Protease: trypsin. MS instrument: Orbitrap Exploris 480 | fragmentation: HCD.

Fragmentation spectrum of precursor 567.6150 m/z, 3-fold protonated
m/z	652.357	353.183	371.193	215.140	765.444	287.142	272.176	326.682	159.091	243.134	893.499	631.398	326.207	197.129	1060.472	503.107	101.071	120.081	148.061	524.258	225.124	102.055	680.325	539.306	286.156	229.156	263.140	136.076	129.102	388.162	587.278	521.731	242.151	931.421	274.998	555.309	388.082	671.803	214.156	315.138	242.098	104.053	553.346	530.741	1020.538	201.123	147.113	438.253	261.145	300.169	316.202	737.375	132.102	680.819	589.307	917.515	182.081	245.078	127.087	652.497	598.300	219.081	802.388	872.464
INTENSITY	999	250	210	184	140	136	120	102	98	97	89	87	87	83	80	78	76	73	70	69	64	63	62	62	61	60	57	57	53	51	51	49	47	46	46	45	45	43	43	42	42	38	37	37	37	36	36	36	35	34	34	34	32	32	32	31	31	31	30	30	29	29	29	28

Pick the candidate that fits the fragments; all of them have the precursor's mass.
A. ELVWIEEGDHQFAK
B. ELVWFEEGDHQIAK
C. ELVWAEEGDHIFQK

A, which is ELVWIEEGDHQFAK. Matched b and y ion counts: 8 for A, 4 for B and 4 for C.

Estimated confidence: confident, 99%
Fragment assignments: y1 147.11 | y7 802.39 | y8 931.42 | y9 1060.47 | y9 2+ 530.74 | y10 2+ 587.28 | y11 2+ 680.33 | b2 243.13 | y1-H2O 129.10 | y2-NH3 201.12 | y9-H2O 2+ 521.73 | y11-NH3 2+ 671.80 | b2-H2O 225.12 | a1 102.06 | a2 215.14 | imm. Q 101.07 | imm. F 120.08 | imm. W 159.09